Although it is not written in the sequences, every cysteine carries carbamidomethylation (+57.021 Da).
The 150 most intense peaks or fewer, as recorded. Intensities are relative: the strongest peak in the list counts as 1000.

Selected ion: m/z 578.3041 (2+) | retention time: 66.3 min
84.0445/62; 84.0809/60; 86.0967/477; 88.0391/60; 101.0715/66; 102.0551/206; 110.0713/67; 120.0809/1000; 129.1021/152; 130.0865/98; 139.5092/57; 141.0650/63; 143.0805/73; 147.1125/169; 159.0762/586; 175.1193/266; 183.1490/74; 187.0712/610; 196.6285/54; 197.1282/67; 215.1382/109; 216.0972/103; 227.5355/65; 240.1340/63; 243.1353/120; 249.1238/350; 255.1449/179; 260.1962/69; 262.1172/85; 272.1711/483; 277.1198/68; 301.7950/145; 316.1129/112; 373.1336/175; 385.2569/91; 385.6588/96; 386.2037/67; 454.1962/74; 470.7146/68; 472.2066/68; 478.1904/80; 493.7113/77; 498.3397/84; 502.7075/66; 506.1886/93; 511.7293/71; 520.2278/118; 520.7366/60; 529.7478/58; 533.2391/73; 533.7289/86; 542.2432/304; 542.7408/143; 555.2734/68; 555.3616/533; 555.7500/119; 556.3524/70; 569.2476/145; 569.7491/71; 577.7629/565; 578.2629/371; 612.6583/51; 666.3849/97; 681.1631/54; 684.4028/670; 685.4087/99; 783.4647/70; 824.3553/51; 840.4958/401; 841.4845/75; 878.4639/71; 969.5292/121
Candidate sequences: {"DAEGVEGLIPR": "firm, 99%"}
Elemental formula: C49H82N14O18 | Precursor mass error: +0.4 ppm | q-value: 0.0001 | Source protein: Nephrocystin-1 (Nphp1, Q9QY53) | Organism: Mus musculus
Annotation:
- y1 +R, 175.1193
- y2 +P, 272.1711
- y3 +I, 385.2569
- y4 +L, 498.3397
- y5 +G, 555.3616
- y6 +E, 684.4028
- y7 +V, 783.4647
- y8 +G, 840.4958
- y9 +E, 969.5292
- b2 +DA, 187.0712
- b3 +E, 316.1129
- b4 +G, 373.1336
- b5 +V, 472.2066
- y2-NH3, 255.1449
- y6-H2O, 666.3849
- b5-H2O, 454.1962
- a1, 88.0391
- a2, 159.0762
- E-H2O immonium, 84.0445
- L/I immonium, 86.0967
- E immonium, 102.0551
- y6 iso1, 685.4087

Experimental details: Organisms in this study: Bos taurus and Mus musculus. Recorded for this sample: material: retina serial section; section number: 3. enzyme=trypsin. The instrument in this experiment was Q Exactive HF; ions were fragmented by HCD.